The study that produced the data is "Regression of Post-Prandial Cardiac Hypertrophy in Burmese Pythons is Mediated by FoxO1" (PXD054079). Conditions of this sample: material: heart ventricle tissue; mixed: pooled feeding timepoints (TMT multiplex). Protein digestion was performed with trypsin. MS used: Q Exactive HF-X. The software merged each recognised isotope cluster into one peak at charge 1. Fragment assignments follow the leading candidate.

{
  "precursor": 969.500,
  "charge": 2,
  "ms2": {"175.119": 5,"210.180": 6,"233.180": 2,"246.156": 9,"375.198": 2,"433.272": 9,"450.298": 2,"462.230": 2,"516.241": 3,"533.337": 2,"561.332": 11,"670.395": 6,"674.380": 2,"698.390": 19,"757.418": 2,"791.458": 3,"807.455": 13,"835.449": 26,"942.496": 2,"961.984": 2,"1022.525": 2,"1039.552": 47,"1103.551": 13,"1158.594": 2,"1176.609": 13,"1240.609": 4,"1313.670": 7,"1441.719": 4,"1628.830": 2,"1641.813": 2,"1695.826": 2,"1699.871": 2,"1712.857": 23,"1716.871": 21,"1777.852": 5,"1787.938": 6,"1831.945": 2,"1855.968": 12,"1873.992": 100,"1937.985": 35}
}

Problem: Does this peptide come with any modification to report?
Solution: Yes. Reportable: a TMTpro tag on the N-terminus and oxidation on M8.

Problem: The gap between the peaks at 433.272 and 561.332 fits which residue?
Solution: The step is 128.060; glutamine (Q) has residue mass 128.059 and matches it.

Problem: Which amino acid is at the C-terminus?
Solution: Arginine, R.

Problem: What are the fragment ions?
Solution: 175.119 is y1 | 246.156 is y2 | 375.198 is y3 | 462.230 is y4 | 674.380 is y6 | 1103.551 is y10 | 1240.609 is y11 | 433.272 is b1 | 561.332 is b2 | 698.390 is b3 | 835.449 is b4 | 757.418 is y7-CH4SO | 942.496 is y9-CH4SO | 1039.552 is y10-CH4SO | 1176.609 is y11-CH4SO | 1313.670 is y12-CH4SO | 1441.719 is y13-CH4SO | 1699.871 is b13-CH4SO | 533.337 is a2 | 670.395 is a3 | 807.455 is a4 | 1937.985 is precursor

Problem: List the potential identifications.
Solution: (+304.21)-QQHHPGQM(+15.99)VLSEAR
Confidence in the match: confident

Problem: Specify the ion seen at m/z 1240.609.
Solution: What appears at m/z 1240.609 is y11, namely the last 11 residues (HPGQMVLSEAR), charge 1+.

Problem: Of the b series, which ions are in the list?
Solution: b1, b2, b3 and b4.

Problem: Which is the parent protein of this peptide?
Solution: Obscurin-like protein 1 (OBSL1, A0A9F2R4A6), residues 237 to 250.